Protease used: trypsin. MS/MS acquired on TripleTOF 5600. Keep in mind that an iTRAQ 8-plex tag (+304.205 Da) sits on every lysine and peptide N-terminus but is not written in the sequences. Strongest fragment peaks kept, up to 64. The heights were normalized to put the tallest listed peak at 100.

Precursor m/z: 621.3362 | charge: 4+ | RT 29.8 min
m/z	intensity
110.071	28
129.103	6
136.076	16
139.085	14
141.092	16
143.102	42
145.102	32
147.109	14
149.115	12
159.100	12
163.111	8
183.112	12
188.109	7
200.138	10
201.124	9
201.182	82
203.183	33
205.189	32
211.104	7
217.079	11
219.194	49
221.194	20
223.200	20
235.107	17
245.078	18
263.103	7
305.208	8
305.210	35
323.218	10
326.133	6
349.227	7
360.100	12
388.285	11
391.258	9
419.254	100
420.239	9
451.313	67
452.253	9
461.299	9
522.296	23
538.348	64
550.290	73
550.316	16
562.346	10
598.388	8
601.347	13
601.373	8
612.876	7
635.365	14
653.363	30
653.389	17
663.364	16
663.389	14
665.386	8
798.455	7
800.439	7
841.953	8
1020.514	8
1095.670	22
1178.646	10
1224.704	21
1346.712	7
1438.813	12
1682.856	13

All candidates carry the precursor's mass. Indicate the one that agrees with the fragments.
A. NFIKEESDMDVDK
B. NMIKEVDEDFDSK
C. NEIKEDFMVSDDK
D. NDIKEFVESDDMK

B - NMIKEVDEDFDSK. Ion matches (b and y): 2 for A, 13 for B, 2 for C and 2 for D.

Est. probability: 99%
Fragment annotation: 305.210 whole tag; 360.100 internal DED; 391.258 a(1); 419.254 b(1); 451.313 y(1); 522.296 a(2); 538.348 y(2); 550.290 b(2); 612.876 b(5)++; 635.365 y(3)-H2O; 653.389 y(3); 663.389 b(3); 800.439 y(4); 841.953 b(9)++; 1095.670 b(4); 1224.704 b(5); 1438.813 b(7); 1682.856 b(9)